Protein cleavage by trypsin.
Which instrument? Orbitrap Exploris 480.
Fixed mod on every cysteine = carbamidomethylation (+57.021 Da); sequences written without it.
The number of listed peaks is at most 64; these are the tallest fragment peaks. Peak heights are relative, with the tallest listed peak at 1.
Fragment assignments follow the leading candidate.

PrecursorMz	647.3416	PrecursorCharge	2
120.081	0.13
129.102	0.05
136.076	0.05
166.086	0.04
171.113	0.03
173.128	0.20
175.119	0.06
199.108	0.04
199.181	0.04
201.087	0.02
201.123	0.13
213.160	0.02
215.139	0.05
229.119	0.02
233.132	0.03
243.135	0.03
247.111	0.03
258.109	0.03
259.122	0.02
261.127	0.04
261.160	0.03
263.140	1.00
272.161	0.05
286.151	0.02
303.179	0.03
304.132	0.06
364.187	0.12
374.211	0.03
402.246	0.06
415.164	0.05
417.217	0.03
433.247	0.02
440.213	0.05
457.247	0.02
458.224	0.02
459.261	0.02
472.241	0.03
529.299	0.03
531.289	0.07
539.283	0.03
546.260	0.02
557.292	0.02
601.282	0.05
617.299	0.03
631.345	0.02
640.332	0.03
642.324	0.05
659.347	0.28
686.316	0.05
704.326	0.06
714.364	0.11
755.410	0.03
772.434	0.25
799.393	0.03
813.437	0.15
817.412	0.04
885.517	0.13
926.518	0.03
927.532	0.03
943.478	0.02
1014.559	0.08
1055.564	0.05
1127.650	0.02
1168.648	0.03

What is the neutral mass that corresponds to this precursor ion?
1292.669 Da, from (m/z − 1.00728) × 2.

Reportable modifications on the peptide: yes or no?
The answer is yes: oxidation on M7.

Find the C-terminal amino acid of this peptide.
F = phenylalanine.

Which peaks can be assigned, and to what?
y2+ (263.14), a2+ (173.13), immonium F (120.08), b2+ (201.12), y3+ (364.19), int. GVM(+15.99) (304.13), b7+ (704.33), b5-H2O+ (440.21), b7-H2O+ (686.32), int. LT (215.14), b3+ (272.16), int. M(+15.99)L (261.13), b8+ (817.41), y1+ (166.09), int. TP (199.11), int. TP-CO (171.11), int. M(+15.99)LL (374.21), b7-CH4SO+ (640.33), int. GVM(+15.99)L (417.22), int. AEG (258.11), b6-H2O+ (539.28), a6+ (529.30), int. VM(+15.99) (247.11), int. M(+15.99)L-CO (233.13), b6+ (557.29), y4-H2O+ (459.26), b5+ (458.22), int. AE (201.09)

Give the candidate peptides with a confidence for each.
- SLAEGVM(+15.99)LLTPF - 0.99

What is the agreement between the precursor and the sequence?
Calculated m/z: 647.3416; error: 0.0 ppm.

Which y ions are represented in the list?
y1, y2 and y3.